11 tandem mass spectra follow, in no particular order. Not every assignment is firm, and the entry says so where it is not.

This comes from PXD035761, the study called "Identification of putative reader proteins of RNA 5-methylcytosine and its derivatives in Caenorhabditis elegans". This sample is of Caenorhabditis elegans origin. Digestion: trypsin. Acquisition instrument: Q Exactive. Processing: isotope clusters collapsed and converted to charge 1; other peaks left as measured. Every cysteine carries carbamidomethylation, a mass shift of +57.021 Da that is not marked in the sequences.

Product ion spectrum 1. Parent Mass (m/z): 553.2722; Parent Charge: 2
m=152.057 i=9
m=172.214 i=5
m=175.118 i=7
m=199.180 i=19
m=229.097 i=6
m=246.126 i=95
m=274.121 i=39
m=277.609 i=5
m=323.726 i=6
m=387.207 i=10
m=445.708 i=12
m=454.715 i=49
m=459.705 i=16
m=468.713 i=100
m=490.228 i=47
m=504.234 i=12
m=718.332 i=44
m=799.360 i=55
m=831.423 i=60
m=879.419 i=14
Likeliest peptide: CLIIDEADR via the M+1 peak (0.98)
Modifications: only the fixed ones | Share of listed intensity explained: 49% | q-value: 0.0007 | Neutral mass: 1104.530 Da (M+1 peak)
Assignments: 175.118 (y1) | 246.126 (a2) | 274.121 (b2) | 387.207 (b3) | 490.228 (y4) | 718.332 (y6) | 831.423 (y7)

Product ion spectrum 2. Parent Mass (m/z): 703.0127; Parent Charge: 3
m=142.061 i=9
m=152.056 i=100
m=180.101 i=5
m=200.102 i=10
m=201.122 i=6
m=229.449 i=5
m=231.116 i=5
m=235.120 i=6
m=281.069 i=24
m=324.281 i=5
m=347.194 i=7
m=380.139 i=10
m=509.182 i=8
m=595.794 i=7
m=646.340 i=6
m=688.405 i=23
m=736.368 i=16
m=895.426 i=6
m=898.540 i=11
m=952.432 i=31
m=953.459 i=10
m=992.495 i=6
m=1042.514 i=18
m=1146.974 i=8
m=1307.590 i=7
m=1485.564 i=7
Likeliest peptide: AQAIHPGYGFLSENAGFAEK (0.90)
Modifications: none | Error: -0.4 ppm | Share of listed intensity explained: 25% | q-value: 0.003 | Neutral mass: 2106.016 Da
Assignments: 200.102 (b2) | 347.194 (y3) | 736.368 (y7) | 895.426 (b9) | 952.432 (y9) | 1042.514 (b10)

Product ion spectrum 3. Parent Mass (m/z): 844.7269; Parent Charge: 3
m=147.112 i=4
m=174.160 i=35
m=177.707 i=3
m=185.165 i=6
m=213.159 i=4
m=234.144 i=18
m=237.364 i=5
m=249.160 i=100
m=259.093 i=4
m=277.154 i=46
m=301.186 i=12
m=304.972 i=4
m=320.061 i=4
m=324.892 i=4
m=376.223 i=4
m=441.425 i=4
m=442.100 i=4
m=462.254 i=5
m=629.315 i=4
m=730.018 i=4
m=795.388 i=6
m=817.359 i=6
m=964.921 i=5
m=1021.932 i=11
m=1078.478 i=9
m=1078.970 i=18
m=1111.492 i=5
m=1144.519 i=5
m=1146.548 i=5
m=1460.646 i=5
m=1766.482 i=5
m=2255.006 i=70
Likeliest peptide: YIVLDEADRMVDSNDFGEEVSK via the M+1 peak (0.90)
Modifications: none | Share of listed intensity explained: 73% | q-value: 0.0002 | Neutral mass: 2531.159 Da (M+1 peak)
Assignments: 147.112 (y1) | 185.165 (internal IV-CO) | 213.159 (internal IV) | 234.144 (y2) | 249.160 (a2) | 259.093 (internal EE) | 277.154 (b2) | 376.223 (b3) | 462.254 (y4) | 795.388 (y7) | 1021.932 (y18 2+) | 1078.478 (y19 2+) | 1078.970 (y19 2+ iso1) | 1111.492 (y10) | 2255.006 (y20)

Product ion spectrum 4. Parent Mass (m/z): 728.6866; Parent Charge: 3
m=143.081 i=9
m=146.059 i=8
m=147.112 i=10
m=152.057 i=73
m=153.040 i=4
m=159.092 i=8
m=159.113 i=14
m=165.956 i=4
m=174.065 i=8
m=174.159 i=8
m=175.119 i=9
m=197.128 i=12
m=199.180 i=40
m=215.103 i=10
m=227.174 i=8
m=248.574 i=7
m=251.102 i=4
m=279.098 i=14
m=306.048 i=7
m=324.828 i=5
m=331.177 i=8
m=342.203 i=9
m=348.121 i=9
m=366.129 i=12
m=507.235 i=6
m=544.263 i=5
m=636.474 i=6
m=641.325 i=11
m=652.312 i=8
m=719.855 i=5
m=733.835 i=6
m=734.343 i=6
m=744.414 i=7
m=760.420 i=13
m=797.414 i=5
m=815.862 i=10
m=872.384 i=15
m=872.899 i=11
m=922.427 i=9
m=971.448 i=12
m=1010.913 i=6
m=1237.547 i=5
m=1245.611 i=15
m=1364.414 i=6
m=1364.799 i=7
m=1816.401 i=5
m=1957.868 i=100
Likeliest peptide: IIDVNYYPVEEARN[+0.9840]SNMR (0.75)
Neutral mass: 2183.038 Da
Assignments: 175.119 (y1) | 199.180 (a2) | 227.174 (b2) | 342.203 (b3) | 507.235 (y4) | 652.312 (y11 2+) | 733.835 (y12 2+) | 734.343 (y12 2+ iso1) | 872.384 (y14 2+) | 1957.868 (y16)

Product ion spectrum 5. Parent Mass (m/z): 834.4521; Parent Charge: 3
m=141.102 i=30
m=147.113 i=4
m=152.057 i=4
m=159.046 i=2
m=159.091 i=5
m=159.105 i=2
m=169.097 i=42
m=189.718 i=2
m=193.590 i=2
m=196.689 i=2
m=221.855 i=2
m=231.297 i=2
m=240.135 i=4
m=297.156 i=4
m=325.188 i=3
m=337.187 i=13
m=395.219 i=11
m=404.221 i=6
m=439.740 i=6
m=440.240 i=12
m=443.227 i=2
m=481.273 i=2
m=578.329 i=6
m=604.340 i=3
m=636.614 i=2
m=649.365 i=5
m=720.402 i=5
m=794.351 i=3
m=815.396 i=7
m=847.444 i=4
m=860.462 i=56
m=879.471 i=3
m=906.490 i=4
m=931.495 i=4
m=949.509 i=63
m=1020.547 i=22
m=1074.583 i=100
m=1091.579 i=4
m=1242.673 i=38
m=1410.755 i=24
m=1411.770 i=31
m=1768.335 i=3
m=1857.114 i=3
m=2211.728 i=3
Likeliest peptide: PAPAQLAASAAAAPAPAPAFDEAALLK (0.90)
Modifications: none | Error: +0.8 ppm | Share of listed intensity explained: 78% | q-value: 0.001 | Neutral mass: 2500.334 Da
Assignments: 141.102 (a2) | 147.113 (y1) | 169.097 (b2) | 240.135 (internal APA) | 297.156 (internal PAQ) | 337.187 (b4) | 481.273 (internal PAQLA) | 578.329 (b6) | 649.365 (b7) | 720.402 (b8) | 860.462 (b10-H2O) | 906.490 (y8) | 931.495 (b11-H2O) | 949.509 (b11) | 1020.547 (b12) | 1074.583 (y10) | 1091.579 (b13) | 1242.673 (y12) | 1410.755 (y14)

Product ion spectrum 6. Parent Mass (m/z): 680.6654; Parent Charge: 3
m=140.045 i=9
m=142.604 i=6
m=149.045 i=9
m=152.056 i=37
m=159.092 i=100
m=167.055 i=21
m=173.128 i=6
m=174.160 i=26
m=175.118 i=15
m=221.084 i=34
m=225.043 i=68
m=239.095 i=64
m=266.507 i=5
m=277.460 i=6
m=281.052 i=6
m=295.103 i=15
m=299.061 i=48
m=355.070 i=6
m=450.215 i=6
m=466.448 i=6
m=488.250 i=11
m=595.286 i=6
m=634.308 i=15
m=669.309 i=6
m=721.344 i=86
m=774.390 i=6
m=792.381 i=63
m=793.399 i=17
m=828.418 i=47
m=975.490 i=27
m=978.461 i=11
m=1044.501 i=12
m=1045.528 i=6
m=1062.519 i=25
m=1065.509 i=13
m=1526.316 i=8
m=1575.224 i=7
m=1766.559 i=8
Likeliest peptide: ALRLDSGN[+0.9840]FSWASEQTTR (0.80)
Neutral mass: 2038.974 Da
Assignments: 159.092 (immonium W) | 175.118 (y1) | 488.250 (b9 2+) | 634.308 (y5) | 721.344 (y6) | 792.381 (y7) | 828.418 (b8) | 975.490 (b9) | 978.461 (y8) | 1044.501 (b10-H2O) | 1062.519 (b10)

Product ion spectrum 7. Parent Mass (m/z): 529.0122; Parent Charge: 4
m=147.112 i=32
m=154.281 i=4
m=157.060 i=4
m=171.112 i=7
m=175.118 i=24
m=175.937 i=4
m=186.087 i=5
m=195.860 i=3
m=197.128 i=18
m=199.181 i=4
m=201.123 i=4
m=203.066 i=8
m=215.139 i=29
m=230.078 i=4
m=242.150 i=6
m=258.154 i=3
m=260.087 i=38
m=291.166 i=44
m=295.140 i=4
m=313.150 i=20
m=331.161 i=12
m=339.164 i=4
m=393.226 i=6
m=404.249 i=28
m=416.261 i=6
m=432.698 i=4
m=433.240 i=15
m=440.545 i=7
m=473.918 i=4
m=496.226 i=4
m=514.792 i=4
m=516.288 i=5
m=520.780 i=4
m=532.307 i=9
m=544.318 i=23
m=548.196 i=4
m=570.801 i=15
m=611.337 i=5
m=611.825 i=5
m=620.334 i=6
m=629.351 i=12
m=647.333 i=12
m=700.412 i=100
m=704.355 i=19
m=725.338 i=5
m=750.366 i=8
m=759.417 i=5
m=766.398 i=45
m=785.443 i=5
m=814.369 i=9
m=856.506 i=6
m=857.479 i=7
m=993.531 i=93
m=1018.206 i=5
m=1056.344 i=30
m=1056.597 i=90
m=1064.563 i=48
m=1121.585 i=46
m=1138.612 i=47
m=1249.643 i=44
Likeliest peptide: MREIVHVQAGQCGN[+0.9840]QIGSK (0.95)
Modifications: deamidation on N14 | Error: -0.4 ppm | Share of listed intensity explained: 44% | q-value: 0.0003 | Neutral mass: 2112.020 Da
Assignments: 147.112 (y1) | 171.112 (internal IG) | 186.087 (internal GQ) | 242.150 (internal QI) | 291.166 (y3) | 404.249 (y4) | 432.698 (y8 2+) | 433.240 (b7 2+) | 532.307 (y5) | 611.337 (b5-H2O) | 647.333 (y6) | 704.355 (y7) | 725.338 (b13-NH3 2+) | 766.398 (b6) | 993.531 (b8) | 1064.563 (b9) | 1121.585 (b10) | 1249.643 (b11)

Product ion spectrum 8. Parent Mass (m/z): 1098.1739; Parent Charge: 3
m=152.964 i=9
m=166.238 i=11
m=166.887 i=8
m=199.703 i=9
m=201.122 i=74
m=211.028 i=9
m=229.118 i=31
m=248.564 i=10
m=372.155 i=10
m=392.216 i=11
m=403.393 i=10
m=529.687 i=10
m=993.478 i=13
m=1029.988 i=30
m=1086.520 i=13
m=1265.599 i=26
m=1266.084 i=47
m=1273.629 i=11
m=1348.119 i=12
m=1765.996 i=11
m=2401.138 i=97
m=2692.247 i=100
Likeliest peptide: DIENQYETQITQIEHEVSSS[+27.9949]GQEVQSSAK (0.10) / DIENQYETQITQIEHEVS[+27.9949]SSGQEVQSSAK (0.10) / DIENQYETQITQIEHEVSS[+27.9949]SGQEVQSSAK (0.10) / DIENQYETQIT[+27.9949]QIEHEVSSSGQEVQSSAK (0.05)
Neutral mass: 3291.500 Da
Assignments for the first candidate: 201.122 (a2) | 229.118 (b2) | 392.216 (y4) | 1029.988 (y19 2+) | 1086.520 (y20 2+) | 1265.599 (y23 2+) | 2401.138 (y22)

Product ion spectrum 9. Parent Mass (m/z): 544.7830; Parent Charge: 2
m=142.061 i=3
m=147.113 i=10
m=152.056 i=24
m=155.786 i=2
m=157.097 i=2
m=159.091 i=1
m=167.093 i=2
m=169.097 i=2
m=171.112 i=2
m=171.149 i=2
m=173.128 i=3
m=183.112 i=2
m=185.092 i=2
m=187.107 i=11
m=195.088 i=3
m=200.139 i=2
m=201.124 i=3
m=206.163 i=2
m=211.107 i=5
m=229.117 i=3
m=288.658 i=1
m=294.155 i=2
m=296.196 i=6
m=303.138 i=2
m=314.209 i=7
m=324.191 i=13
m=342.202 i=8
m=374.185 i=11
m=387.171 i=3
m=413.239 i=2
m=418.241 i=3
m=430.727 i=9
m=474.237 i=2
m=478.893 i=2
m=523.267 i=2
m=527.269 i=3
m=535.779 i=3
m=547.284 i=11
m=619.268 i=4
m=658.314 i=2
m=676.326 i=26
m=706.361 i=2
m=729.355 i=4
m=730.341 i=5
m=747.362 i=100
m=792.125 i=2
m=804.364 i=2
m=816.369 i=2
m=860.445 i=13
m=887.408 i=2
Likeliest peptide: [+27.9949]-LSIAEERDK (0.80) / LS[+27.9949]IAEERDK (0.05)
Neutral mass: 1087.551 Da
Assignments for the first candidate: 147.113 (y1) | 201.124 (a2) | 211.107 (b2-H2O) | 229.117 (b2) | 314.209 (a3) | 324.191 (b3-H2O) | 342.202 (b3) | 374.185 (y6 2+) | 413.239 (b4) | 418.241 (y3) | 430.727 (y7 2+) | 535.779 (p-H2O 2+) | 547.284 (y4) | 658.314 (y5-H2O) | 676.326 (y5) | 729.355 (y6-H2O) | 730.341 (y6-NH3) | 747.362 (y6) | 860.445 (y7)

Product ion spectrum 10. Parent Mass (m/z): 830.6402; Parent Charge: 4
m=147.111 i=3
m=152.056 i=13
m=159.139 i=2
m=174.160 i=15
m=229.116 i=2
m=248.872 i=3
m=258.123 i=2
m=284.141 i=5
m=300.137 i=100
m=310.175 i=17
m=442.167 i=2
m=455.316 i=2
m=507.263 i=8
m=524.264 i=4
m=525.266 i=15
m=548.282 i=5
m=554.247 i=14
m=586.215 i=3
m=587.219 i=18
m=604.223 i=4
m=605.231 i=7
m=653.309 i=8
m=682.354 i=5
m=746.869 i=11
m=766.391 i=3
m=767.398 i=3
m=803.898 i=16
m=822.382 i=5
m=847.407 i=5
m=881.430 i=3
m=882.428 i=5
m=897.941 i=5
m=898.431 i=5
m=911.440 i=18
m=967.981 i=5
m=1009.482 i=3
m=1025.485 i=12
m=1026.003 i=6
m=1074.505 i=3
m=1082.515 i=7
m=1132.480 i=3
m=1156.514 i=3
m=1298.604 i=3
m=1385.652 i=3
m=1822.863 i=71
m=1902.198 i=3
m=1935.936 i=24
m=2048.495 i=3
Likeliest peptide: RYLDGLTAERTSQ[+0.9840]NSELNNM[+15.9949]QDLVEDYK (0.75) / RYLDGLTAERTSQN[+0.9840]SELNNM[+15.9949]QDLVEDYK (0.10) / RYLDGLTAERTSQNSELN[+0.9840]NM[+15.9949]QDLVEDYK (0.05)
Neutral mass: 3318.532 Da
Assignments for the first candidate: 147.111 (y1) | 229.116 (internal LD) | 310.175 (y2) | 548.282 (b4) | 554.247 (y4) | 653.309 (y5) | 682.354 (b12 2+) | 746.869 (b13 2+) | 766.391 (y6) | 803.898 (b14 2+) | 847.407 (b15 2+) | 881.430 (y7) | 1009.482 (y8) | 1025.485 (b18 2+) | 1082.515 (b19 2+) | 1156.514 (y9) | 1822.863 (b16) | 1935.936 (b17)

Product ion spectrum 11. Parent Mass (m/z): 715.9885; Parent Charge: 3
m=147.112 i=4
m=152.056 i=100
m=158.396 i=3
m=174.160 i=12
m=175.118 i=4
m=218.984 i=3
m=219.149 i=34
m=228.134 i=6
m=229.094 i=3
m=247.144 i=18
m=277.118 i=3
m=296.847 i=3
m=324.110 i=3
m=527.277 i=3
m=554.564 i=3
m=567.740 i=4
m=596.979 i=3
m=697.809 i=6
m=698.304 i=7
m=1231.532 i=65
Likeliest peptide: FVINYDYPN[+0.9840]NSEDYVHR (0.45) / FVINYDYPNN[+0.9840]SEDYVHR (0.35)
Neutral mass: 2144.944 Da
Assignments for the first candidate: 175.118 (y1) | 219.149 (a2) | 228.134 (internal IN) | 247.144 (b2) | 567.740 (y9 2+) | 697.809 (y11 2+) | 1231.532 (y10)